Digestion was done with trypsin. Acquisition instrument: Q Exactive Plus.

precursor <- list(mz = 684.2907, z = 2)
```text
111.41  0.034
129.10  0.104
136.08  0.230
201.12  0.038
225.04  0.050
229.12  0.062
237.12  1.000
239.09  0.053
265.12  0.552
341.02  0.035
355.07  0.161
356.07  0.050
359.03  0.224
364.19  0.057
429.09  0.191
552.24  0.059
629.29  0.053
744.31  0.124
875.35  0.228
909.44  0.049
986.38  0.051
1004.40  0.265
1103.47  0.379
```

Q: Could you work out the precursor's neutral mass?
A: Taking the proton mass 1.00728 off the m/z and then multiplying by 2 gives 1366.567 Da.

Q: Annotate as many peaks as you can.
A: 629.29: y5; 744.31: y6; 875.35: y7; 1004.40: y8; 1103.47: y9; 552.24: y9++; 265.12: b2; 364.19: b3; 129.10: y1-H2O; 986.38: y8-H2O; 237.12: a2; 201.12: VE-CO internal; 229.12: VE internal; 136.08: immonium Y

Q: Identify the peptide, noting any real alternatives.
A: TYVEMDSHEEK, 99%